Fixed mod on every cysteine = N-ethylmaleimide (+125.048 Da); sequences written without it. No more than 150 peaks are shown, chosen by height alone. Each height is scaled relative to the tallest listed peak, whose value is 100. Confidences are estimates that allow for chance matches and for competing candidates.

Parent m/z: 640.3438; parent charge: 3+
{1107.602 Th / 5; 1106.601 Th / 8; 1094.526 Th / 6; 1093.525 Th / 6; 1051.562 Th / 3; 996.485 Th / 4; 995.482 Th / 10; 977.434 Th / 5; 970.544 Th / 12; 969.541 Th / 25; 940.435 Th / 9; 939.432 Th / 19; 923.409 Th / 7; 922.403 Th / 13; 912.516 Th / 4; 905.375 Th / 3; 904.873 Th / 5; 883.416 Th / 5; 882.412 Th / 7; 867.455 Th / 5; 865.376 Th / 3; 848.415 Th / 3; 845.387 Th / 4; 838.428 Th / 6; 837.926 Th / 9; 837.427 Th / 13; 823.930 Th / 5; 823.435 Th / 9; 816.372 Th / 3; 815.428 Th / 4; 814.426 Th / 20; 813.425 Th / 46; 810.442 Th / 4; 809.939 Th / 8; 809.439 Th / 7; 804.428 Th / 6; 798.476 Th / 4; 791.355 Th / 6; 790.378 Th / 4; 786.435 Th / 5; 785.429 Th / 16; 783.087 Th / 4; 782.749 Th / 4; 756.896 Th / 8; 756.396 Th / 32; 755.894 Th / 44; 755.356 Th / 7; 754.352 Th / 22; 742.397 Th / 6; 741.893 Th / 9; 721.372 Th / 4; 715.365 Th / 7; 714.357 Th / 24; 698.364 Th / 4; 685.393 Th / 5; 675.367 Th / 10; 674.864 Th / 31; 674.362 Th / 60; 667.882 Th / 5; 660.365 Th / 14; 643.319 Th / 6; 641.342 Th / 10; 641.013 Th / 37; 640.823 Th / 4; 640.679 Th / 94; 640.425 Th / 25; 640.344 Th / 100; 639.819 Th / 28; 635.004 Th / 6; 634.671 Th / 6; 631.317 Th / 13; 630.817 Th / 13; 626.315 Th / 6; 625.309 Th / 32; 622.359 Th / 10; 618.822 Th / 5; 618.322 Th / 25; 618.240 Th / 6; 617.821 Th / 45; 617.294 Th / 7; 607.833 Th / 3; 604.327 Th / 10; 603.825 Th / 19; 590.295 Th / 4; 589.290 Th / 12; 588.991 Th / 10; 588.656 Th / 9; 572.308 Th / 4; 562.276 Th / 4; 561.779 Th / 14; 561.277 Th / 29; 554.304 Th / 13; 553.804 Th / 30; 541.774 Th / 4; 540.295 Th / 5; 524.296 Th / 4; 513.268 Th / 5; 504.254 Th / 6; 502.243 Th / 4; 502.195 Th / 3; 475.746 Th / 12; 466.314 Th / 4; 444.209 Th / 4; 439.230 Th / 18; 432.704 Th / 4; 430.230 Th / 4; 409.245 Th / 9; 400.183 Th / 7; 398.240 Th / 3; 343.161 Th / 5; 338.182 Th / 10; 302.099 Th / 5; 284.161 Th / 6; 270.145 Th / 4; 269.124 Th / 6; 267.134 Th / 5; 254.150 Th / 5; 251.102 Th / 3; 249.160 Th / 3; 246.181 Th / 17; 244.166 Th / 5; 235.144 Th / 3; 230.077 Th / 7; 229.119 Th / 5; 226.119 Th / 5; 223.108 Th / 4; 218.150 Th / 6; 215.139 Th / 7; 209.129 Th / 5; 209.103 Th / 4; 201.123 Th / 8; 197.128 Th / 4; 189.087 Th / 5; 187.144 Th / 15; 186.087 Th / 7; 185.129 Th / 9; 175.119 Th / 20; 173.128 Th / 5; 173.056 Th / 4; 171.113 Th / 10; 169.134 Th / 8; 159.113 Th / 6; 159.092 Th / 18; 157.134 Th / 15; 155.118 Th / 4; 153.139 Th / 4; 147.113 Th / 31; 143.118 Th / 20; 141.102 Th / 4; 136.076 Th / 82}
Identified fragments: no assignments
Top hit: unknown

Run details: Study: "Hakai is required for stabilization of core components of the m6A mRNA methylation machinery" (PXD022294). Taxon: Drosophila melanogaster. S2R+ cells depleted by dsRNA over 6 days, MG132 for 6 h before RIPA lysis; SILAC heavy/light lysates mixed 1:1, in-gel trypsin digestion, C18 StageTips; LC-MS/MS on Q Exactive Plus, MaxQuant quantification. Experimental condition: strain: S2R+; material: cells; genotype: control knockdown (lacZ dsRNA). The enzyme used for digestion was trypsin. Recorded with HCD fragmentation (instrument: Q Exactive Plus).